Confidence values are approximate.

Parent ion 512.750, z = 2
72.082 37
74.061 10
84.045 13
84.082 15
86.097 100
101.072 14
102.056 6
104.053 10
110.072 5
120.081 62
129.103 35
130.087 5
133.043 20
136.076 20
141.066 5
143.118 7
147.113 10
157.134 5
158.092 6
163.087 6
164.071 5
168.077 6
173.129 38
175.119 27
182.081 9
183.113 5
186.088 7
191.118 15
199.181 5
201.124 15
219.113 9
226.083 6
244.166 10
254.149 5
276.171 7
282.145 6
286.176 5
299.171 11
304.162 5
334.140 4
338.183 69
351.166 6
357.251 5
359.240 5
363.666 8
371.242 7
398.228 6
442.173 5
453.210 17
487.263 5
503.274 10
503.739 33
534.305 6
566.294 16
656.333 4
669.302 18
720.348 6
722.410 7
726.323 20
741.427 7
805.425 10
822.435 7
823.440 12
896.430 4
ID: QGLC[+57.0215]LDYR
Confidence in the match: secure
Modifications: carbamidomethylation on C4; Calculated mass: 1023.4808 Da; Share of listed intensity explained: 48%; Observed mass: 1023.485 Da; Order not fixed by the main ion series: none
Assignments:
mz,ion
86.097,Imm-L/I
338.183,y2
503.739,precursor-H2O(2+)
175.119,y1
136.076,Imm-Y
726.323,y5
133.043,Imm-C(cam)
669.302,b6-H2O
453.210,y3
566.294,y4
101.072,a1
84.045,Imm-Q-NH3
299.171,b3
363.666,y5(2+)
186.088,b2
168.077,b2-H2O
282.145,b3-NH3
158.092,a2
442.173,b4-NH3
896.430,y7

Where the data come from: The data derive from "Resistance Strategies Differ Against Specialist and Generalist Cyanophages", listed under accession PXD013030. Experimental condition: organism: Synechococcus; treatment: cyanophage infection. Digestion of the proteins employed trypsin. These are HCD spectra acquired on Q Exactive.